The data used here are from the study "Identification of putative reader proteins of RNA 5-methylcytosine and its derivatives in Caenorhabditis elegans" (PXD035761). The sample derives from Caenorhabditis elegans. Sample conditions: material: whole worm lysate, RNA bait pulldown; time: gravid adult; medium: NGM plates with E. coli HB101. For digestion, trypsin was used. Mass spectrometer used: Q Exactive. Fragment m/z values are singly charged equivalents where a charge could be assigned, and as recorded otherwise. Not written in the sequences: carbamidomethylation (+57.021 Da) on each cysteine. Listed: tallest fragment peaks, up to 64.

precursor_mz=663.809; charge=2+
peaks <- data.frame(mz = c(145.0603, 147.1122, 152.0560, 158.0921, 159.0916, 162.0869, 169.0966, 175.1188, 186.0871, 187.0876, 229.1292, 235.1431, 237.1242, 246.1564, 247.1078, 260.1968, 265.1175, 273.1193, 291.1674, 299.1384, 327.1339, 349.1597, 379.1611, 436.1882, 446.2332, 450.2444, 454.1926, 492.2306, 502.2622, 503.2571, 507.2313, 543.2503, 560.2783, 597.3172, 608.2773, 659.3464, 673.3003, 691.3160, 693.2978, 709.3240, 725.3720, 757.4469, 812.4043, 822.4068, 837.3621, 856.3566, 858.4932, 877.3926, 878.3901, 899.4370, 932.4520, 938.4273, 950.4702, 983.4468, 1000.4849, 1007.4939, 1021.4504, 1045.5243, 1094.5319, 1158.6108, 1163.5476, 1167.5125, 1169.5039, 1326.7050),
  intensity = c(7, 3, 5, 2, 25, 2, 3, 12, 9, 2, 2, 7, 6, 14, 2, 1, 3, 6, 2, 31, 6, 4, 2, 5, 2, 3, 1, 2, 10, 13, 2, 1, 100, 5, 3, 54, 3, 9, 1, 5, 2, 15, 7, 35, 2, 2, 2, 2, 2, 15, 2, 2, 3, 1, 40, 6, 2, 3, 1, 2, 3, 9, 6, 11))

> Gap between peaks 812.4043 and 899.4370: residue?
A gap of 87.0327 fits serine (S), residue mass 87.0320.

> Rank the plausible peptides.
YYTSSQFFQR
Posterior probability: 0.99

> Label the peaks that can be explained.
158.0921 is y1-17, 175.1188 is y1, 299.1384 is a2, 327.1339 is b2, 450.2444 is y3, 492.2306 is y8-17^2, 597.3172 is y4, 725.3720 is y5, 812.4043 is y6, 899.4370 is y7, 1000.4849 is y8, 1163.5476 is y9

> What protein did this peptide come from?
RRM domain-containing protein (rbm-25, H2L2D0), residues 379 to 388.

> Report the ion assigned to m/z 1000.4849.
The peak at m/z 1000.4849 belongs to y8, i.e. the last 8 residues (TSSQFFQR), charge 1+.

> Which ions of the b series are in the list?
b2.